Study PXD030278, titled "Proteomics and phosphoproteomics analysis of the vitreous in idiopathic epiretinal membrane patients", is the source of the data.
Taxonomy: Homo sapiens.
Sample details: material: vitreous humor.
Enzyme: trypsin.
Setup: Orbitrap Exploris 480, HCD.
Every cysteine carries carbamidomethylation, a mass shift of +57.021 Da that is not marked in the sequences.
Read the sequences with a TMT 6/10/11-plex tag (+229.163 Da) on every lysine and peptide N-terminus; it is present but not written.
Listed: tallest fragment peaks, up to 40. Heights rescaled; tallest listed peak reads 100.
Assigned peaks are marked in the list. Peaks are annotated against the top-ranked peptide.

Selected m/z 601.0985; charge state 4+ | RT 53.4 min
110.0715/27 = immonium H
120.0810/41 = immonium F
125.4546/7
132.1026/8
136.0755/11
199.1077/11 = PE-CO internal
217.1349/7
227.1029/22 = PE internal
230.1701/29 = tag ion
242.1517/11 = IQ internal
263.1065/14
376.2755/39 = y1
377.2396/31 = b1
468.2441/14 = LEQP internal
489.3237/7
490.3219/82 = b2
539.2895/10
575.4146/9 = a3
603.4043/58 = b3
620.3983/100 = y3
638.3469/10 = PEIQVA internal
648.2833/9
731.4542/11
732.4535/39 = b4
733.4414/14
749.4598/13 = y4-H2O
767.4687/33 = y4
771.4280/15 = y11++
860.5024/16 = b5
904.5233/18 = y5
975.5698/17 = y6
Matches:
  FLLEQPEIQVAHFPFK	very high
Mods: only the fixed ones | Formula: C111[13C]8H179N23[15N]2O27 | Matched intensity: 87% | Backbone bonds with an ion: 10 of 15 | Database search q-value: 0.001 | Protein: Alpha-2-antiplasmin (SERPINF2, P08697) | Protein positions: 278-293 | Taxon: Homo sapiens | Precursor neutral mass: 2400.365 Da